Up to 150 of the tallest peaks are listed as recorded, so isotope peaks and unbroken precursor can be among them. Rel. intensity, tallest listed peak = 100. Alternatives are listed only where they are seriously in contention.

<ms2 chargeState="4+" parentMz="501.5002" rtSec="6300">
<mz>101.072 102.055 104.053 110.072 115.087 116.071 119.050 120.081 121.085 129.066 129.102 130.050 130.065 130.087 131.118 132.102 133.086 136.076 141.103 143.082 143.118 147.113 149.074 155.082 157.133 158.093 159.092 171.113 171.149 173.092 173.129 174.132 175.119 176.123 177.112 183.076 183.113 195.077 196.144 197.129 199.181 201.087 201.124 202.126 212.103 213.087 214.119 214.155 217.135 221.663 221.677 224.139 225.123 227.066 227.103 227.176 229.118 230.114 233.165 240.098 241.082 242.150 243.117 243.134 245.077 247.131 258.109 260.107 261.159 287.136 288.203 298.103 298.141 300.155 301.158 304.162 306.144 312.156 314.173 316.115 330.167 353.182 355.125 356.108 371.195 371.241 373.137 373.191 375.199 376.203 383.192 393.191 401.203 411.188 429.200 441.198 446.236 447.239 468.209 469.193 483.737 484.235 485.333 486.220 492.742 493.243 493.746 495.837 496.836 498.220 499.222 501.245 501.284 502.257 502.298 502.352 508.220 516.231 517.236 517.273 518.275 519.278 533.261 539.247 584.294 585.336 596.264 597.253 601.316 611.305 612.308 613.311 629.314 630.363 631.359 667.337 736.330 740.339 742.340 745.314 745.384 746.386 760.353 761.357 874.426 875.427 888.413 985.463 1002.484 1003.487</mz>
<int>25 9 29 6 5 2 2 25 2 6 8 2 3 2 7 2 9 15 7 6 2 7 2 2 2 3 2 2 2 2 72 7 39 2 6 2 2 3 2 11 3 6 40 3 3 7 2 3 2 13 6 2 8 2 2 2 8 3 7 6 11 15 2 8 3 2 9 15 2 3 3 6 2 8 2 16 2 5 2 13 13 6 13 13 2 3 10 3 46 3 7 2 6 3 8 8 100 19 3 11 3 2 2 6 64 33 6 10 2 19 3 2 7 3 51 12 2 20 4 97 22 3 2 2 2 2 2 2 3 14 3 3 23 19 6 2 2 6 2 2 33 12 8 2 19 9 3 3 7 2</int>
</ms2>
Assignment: SLEADLMQLQEDLAAAER
Probability: 0.99
Modified residues: none; Precursor mass error: +2.0 ppm; Bonds covered: 16 of 17; Protein: Myosin-11 (MYH11, P35749); Location: 1684-1701; Precursor neutral mass: 2001.972 Da; Stretches of unproven order: S1-L2
Assignments:
imm. Q	101.072
imm. E	102.055
imm. M	104.053
internal AA-CO	115.087
internal AA	143.082
y(1)-NH3	158.093
internal EA-CO	173.092
a(2)	173.129
a(2) 13C	174.132
y(1)	175.119
y(1) 13C	176.123
internal EA-H2O	183.076
b(2)-H2O	183.113
internal EA	201.087
b(2)	201.124
b(2) 13C	202.126
internal AAA	214.119
internal QL-CO	214.155
internal LE-H2O	225.123
internal ED-H2O	227.066
internal DL	229.118
internal QE-CO	230.114
internal QE-H2O	240.098
internal QL	242.150
internal LE	243.134
internal ED	245.077
internal QE	258.109
internal MQ	260.107
y(2)-NH3	287.136
internal EAD-H2O	298.103
internal ADL	300.155
internal ADL 13C	301.158
y(2)	304.162
b(3)-H2O	312.156
internal LEA	314.173
internal EAD	316.115
b(3)	330.167
internal LQE-H2O	353.182
internal QED-H2O	355.125
internal LQE	371.195
internal QED	373.137
internal LMQ	373.191
y(3)	375.199
y(3) 13C	376.203
b(4)-H2O	383.192
b(4)	401.203
y(8)-NH3 2+	429.200
y(4)	446.236
y(4) 13C	447.239
internal LQED	486.220
y(9)-H2O 2+	492.742
y(9)-H2O 2+ 13C	493.243
y(9)-H2O 2+ 13C2	493.746
b(5)-H2O	498.220
b(5)-H2O 13C	499.222
b(5)	516.231
b(5) 13C	517.236
y(5)	517.273
y(5) 13C	518.275
y(5) 13C2	519.278
a(6)	601.316
b(6)-H2O	611.305
b(6)-H2O 13C	612.308
y(11)-H2O 2+	613.311
b(6)	629.314
y(6)	630.363
b(7)-H2O	742.340
y(7)	745.384
y(7) 13C	746.386
b(7)	760.353
b(7) 13C	761.357
y(8)	874.426
y(8) 13C	875.427
b(8)	888.413
y(9)-NH3	985.463
y(9)	1002.484
y(9) 13C	1003.487

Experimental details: Biological source: Homo sapiens. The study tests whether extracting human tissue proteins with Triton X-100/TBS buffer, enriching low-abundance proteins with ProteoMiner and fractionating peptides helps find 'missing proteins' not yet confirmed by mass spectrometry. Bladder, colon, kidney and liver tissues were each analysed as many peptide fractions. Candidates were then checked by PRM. Sample conditions: material: kidney tissue; method: LC-MS/MS, Q Exactive HF. enzyme=trypsin. The peptide ions were fragmented by HCD.